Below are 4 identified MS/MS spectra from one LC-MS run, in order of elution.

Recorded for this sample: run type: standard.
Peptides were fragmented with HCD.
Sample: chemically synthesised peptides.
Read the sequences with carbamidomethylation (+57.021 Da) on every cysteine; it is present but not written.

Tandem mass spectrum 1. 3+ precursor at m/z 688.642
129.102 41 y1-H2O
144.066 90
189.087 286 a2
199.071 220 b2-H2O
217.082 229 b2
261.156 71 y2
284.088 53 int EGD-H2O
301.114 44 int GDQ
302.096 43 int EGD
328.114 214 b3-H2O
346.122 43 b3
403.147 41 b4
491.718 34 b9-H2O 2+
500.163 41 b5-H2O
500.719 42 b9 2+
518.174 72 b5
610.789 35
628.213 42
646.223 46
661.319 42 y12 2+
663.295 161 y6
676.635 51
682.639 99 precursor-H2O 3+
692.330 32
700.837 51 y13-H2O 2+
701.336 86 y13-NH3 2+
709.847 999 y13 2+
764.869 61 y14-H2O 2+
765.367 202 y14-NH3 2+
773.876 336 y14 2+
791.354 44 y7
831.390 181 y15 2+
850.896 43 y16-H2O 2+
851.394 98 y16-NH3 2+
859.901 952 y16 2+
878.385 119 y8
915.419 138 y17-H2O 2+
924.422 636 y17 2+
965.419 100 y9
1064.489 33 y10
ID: DTEGDQPTRVSSQGSEENK
Confidence: 0.99
Next best: nothing close
Chemical formula: C80H130N26O38; Explained intensity: 95%

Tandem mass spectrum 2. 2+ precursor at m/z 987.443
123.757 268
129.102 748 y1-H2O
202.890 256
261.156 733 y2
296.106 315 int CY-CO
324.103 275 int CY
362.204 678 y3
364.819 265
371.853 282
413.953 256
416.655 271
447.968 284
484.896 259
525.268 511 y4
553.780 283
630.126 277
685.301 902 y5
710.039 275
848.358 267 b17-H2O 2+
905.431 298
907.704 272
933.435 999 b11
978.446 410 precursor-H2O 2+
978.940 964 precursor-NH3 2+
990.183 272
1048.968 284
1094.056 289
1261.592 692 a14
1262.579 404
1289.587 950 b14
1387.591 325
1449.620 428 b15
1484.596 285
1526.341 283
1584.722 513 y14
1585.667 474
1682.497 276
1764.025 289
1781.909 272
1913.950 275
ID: AGSSSVSRGGSPCVCYTNK
Confidence: 0.90
Next best: nothing close
Chemical formula: C78H128N26O30S2; Explained intensity: 56%

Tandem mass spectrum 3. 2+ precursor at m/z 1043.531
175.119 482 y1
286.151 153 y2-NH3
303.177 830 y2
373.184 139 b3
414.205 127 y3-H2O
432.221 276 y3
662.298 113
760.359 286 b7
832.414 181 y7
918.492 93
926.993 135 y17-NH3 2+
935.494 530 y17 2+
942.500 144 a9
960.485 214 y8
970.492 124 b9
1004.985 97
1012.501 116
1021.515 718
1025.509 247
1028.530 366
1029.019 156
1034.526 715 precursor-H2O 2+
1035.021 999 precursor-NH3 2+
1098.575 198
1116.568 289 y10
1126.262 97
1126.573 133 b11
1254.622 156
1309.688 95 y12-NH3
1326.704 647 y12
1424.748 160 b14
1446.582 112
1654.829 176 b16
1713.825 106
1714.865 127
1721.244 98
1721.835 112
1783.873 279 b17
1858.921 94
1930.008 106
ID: SERTGTQPLGVQGLTEEQR
Confidence: 0.99
Next best: nothing close
Chemical formula: C85H144N28O33; Explained intensity: 70%

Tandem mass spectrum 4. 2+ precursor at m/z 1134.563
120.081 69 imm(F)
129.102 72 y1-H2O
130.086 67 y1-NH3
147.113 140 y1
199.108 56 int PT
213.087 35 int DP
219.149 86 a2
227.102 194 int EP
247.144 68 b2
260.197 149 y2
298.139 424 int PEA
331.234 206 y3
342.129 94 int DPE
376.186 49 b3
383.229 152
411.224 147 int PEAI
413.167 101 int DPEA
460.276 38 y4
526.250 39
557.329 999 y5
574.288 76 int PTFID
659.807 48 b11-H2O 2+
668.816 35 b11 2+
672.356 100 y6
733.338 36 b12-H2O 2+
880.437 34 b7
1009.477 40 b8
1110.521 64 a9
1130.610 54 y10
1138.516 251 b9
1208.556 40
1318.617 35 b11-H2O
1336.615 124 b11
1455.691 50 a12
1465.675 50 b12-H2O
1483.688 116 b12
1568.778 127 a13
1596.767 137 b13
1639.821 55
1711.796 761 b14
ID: VFEQGYREEPTFIDPEAIK
Confidence: 0.99
Next best: nothing close
Chemical formula: C104H154N24O33; Explained intensity: 95%